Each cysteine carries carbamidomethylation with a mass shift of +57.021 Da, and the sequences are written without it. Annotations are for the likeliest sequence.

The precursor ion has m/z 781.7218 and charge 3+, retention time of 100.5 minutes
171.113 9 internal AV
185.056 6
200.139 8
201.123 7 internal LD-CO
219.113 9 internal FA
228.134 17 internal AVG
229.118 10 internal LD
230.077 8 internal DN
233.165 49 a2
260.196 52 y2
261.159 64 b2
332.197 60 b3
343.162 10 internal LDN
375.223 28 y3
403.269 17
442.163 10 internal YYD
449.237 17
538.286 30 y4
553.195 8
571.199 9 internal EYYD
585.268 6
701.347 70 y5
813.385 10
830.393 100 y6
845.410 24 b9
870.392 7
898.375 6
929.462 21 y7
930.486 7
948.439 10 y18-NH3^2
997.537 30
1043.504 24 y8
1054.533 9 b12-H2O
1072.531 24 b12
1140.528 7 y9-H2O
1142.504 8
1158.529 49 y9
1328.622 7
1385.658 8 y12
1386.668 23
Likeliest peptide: IFAVGGQN[Deamidated]GLGGLDNVEYYDIK - very likely; else IFAVGGQ[Deamidated]NGLGGLDNVEYYDIK - long shot
Calculated monoisotopic mass: 2342.1430 Da | Precursor error: +0.2 ppm | Protein match: Kelch-like protein 7 (KLHL7, Q8IXQ5) | Location: 483-504 | Organism: Homo sapiens | Neutral mass: 2342.144 Da | Residues the ladder does not order: I1-F2, V4-G9, I21-K22

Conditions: The sample analysed here came from Homo sapiens. Sample conditions: method: label-free. Enzyme: trypsin. Ion dissociation was performed by HCD.